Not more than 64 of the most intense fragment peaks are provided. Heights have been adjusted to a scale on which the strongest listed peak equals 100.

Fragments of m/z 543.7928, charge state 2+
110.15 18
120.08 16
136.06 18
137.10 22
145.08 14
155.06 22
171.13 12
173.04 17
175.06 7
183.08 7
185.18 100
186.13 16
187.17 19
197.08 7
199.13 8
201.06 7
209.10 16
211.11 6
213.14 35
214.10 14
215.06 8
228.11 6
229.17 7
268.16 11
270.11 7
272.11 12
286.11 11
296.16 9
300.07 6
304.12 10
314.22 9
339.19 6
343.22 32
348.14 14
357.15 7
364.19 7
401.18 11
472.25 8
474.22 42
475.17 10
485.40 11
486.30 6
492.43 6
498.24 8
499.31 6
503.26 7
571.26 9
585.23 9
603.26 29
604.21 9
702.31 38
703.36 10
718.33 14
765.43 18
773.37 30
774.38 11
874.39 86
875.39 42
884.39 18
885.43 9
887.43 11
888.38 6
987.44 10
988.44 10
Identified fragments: 155.06 -> y1, 286.11 -> y2, 343.22 -> y3, 474.22 -> y4, 603.26 -> y5, 702.31 -> y6, 773.37 -> y7, 874.39 -> y8, 987.44 -> y9, 213.14 -> b2, 314.22 -> b3, 137.10 -> y1-H2O, 268.16 -> y2-H2O, 585.23 -> y5-H2O, 485.40 -> y9-H2O++, 296.16 -> b3-H2O, 185.18 -> a2, 357.15 -> a4, 475.17 -> y4 M+1, 604.21 -> y5 M+1, 703.36 -> y6 M+1, 774.38 -> y7 M+1, 875.39 -> y8 M+1
Hits:
1) VLTAVEMGMK[+8.0142], 99%
PTMs: a heavy SILAC label on K10
Elemental formula: C40[13C]6H83N9[15N]2O14S2
Mass error: +0.6 ppm
Explained intensity: 58%
Protein match: Serine/threonine-protein kinase RIO2 (RIOK2, Q9BVS4)
Location: 19-28
Observed mass: 1085.571 Da

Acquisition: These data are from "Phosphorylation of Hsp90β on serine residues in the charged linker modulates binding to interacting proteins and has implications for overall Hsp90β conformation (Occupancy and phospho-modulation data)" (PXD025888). The material is from Homo sapiens. Spectra from Orbitrap Fusion. Low-resolution MS/MS; allow 0.5 m/z on fragment masses.